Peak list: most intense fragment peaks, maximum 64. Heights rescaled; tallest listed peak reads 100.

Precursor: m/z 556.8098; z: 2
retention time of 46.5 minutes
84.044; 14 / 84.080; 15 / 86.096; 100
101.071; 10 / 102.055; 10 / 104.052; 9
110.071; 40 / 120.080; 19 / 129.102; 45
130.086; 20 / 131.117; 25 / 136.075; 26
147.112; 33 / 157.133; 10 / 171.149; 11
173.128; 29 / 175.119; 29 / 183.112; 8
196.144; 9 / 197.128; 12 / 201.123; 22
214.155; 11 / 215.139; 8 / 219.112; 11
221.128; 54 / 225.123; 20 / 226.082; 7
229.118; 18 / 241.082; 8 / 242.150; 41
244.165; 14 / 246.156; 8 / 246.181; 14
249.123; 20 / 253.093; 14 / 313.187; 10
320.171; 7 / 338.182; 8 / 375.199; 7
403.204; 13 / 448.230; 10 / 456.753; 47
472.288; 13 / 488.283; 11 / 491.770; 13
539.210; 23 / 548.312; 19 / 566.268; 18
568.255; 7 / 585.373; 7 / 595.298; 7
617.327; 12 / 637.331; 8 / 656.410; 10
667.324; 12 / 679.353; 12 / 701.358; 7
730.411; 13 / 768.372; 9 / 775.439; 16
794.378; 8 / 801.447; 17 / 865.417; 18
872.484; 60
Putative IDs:
1. SLHDALMVVK (prob. 0.99)
PTMs: none | Calculated mass: 1111.6060 Da | Precursor error: -0.8 ppm | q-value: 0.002 | Neutral mass: 1111.605 Da | Order not fixed by the main ion series: S1-L2, D4-L6
Assignments: imm K-NH3 84.080, imm L/I 86.096, imm M 104.052, imm H 110.071, y1-H2O 129.102, y1-NH3 130.086, y1 147.112, a2 173.128, b2-H2O 183.112, b2 201.123, y2 246.181, b3-H2O 320.171, b3 338.182, y8++ 456.753, b6 637.331, b7 768.372, y7 775.439

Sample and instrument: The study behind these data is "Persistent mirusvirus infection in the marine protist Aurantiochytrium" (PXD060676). Recorded for this sample: organism: Aurantiochytrium limacinum; strain: ATCC MYA-1381. The digesting enzyme was trypsin. Acquired on Orbitrap Fusion Lumos with HCD.